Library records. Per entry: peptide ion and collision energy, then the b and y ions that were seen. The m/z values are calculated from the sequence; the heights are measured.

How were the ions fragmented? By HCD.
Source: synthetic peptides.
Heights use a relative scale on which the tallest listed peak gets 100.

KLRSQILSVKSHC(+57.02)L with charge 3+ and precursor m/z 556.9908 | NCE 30
132.102:61 y1,
292.133:74 y2,
363.735:75 b6(2+),
372.197:12 y6(2+),
415.713:22 y7(2+),
420.277:94 b7(2+),
463.793:31 b8(2+),
472.255:18 y8(2+),
516.224:27 y4,
613.378:25 b5,
644.318:54 y5,
689.420:76 b12(2+),
714.393:19 y12(2+),
726.462:36 b6,
743.387:42 y6,
770.935:46 y13(2+),
830.419:100 y7,
839.546:15 b7,
943.503:19 y8

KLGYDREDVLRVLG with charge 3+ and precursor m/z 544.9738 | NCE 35
189.123:4 y2,
242.186:5 b2,
288.192:1 y3,
289.153:1 b5(2+),
299.208:1 b3,
367.203:1 b6(2+),
431.725:1 b7(2+),
444.293:2 y4,
462.271:1 b4,
489.238:2 b8(2+),
528.812:18 y9(2+),
538.772:1 b9(2+),
557.377:3 y5,
577.298:1 b5,
586.325:3 y10(2+),
595.314:1 b10(2+),
656.445:9 y6,
667.857:5 y11(2+),
673.365:1 b11(2+),
696.367:100 y12(2+),
722.899:1 b12(2+),
752.910:93 y13(2+),
771.472:2 y7,
779.441:1 b13(2+),
900.515:2 y8

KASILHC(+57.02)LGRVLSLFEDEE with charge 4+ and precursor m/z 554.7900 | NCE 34
148.060:100 y1,
200.139:2 b2,
325.703:3 b6(2+),
400.255:3 b4,
405.718:5 b7(2+),
450.268:2 b12(3+),
462.260:3 b8(2+),
479.278:13 b13(3+),
490.771:2 b9(2+),
513.340:4 b5,
516.973:16 b14(3+),
565.996:6 b15(3+),
568.821:5 b10(2+),
609.010:6 b16(3+),
618.356:6 b11(2+),
647.352:15 b17(3+),
650.398:6 b6,
674.898:16 b12(2+),
718.414:46 b13(2+),
774.956:79 b14(2+),
848.490:30 b15(2+),
913.011:14 b16(2+),
970.525:24 b17(2+)

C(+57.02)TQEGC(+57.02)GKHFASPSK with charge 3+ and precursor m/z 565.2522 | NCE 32
147.113:44 y1,
234.145:6 y2,
262.086:40 b2,
331.198:71 y3,
387.201:33 y7(2+),
390.144:8 b3,
418.230:28 y4,
489.267:20 y5,
559.774:6 y10(2+),
588.285:100 y11(2+),
636.335:44 y6,
652.806:90 y12(2+),
682.280:10 b12(2+),
716.836:42 y13(2+),
767.359:48 y14(2+),
773.394:36 y7,
958.510:8 y9

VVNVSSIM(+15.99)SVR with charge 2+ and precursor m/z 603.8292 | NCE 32
175.119:7 y1,
199.144:39 b2,
274.187:2 y2,
311.173:1 y5(2+),
313.187:62 b3,
361.219:5 y3,
398.205:1 y7(2+),
412.255:6 b4,
447.739:1 y8(2+),
499.287:1 b5,
504.761:1 y9(2+),
508.255:8 y4,
554.295:1 y10(2+),
586.320:1 b6,
621.339:8 y5,
708.371:25 y6,
795.403:100 y7,
894.471:22 y8,
1008.514:59 y9,
1107.583:3 y10

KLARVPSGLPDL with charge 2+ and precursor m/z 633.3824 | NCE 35
132.102:2 y1,
242.186:1 b2,
247.129:12 y2,
333.227:1 b6(2+),
344.182:100 y3,
376.742:1 b7(2+),
405.253:4 b8(2+),
457.266:2 y4,
461.795:14 b9(2+),
469.325:7 b4,
510.322:4 b10(2+),
567.835:7 b11(2+),
568.393:4 b5,
665.446:1 b6,
752.478:1 b7,
809.499:23 b8,
922.583:82 b9,
953.541:1 y9,
1024.579:11 y10,
1134.663:4 b11,
1137.663:7 y11

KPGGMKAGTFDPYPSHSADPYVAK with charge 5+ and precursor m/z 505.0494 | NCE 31
147.113:24 y1,
159.113:2 y3(2+),
218.150:24 y2,
226.155:8 b2,
243.135:4 b8(3+),
283.176:3 b3,
289.171:3 y5(2+),
317.218:13 y3,
391.196:6 y11(3+),
414.723:8 b9(2+),
471.238:11 b5,
477.902:8 y13(3+),
488.258:37 b10(2+),
494.248:38 y9(2+),
537.764:18 y10(2+),
545.771:100 b11(2+),
577.334:34 y5,
586.291:97 y11(2+),
586.947:4 b17(3+),
594.298:33 b12(2+),
599.333:7 b6,
648.969:3 b19(3+),
667.822:7 y12(2+),
692.361:5 y6,
716.349:7 y13(2+),
763.398:6 y7,
850.430:18 y8,
1074.521:4 y10

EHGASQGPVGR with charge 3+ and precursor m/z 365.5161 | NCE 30
175.119:27 y1,
198.087:8 b4(2+),
214.634:62 y4(2+),
232.140:57 y2,
267.109:30 b2,
324.130:10 b3,
331.209:84 y3,
395.167:21 b4,
428.262:100 y4,
482.199:11 b5,
485.283:80 y5,
667.279:8 b7

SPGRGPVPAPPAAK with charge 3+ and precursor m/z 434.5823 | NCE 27
147.113:3 y1,
185.092:4 b2,
218.150:2 y2,
228.122:1 b5(2+),
242.150:14 y5(2+),
276.648:16 b6(2+),
289.187:1 y3,
326.195:64 y7(2+),
374.709:11 b8(2+),
386.240:10 y4,
398.215:2 b4,
410.227:6 b9(2+),
455.236:5 b5,
458.754:1 b10(2+),
483.293:84 y5,
552.289:1 b6,
554.330:15 y6,
559.327:14 y12(2+),
607.854:6 y13(2+),
651.382:100 y7,
750.451:1 y8,
819.447:5 b9

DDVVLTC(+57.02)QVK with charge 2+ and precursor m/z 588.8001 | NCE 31
147.113:8 y1,
231.061:37 b2,
330.130:73 b3,
374.240:4 y3,
429.198:14 b4,
534.270:17 y4,
635.318:52 y5,
748.402:100 y6,
847.471:67 y7,
946.539:6 y8

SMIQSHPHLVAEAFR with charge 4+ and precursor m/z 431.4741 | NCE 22
219.080:18 b2,
322.187:9 y2,
393.224:34 y3,
459.716:18 b8(2+),
460.222:10 b4,
464.577:7 y12(3+),
502.272:100 y13(3+),
516.258:19 b9(2+),
520.288:23 y9(2+),
522.267:26 y4,
545.952:12 y14(3+),
588.817:6 y10(2+),
593.304:56 y5,
601.311:65 b11(2+),
632.333:31 y11(2+),
692.373:13 y6,
696.363:21 y12(2+),
1039.568:8 y9

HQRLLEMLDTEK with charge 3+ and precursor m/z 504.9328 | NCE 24
147.113:26 y1,
266.125:3 b2,
268.159:3 b4(2+),
324.701:12 b5(2+),
377.203:37 y3,
389.222:18 b6(2+),
454.742:13 b7(2+),
492.230:9 y4,
511.284:11 b8(2+),
568.798:100 b9(2+),
605.314:10 y5,
619.322:25 b10(2+),
624.337:13 y10(2+),
648.394:3 b5,
683.843:35 b11(2+),
688.366:61 y11(2+),
736.355:9 y6,
777.437:6 b6,
865.397:7 y7,
908.477:3 b7

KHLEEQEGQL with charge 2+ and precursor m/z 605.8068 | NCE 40
132.102:91 y1,
260.160:27 y2,
266.161:98 b2,
379.245:100 b3,
383.198:40 b6(2+),
447.719:38 b7(2+),
476.230:40 b8(2+),
508.288:52 b4,
574.283:12 y5,
637.330:68 b5,
765.389:79 b6,
894.432:58 b7,
951.453:82 b8,
1079.512:21 b9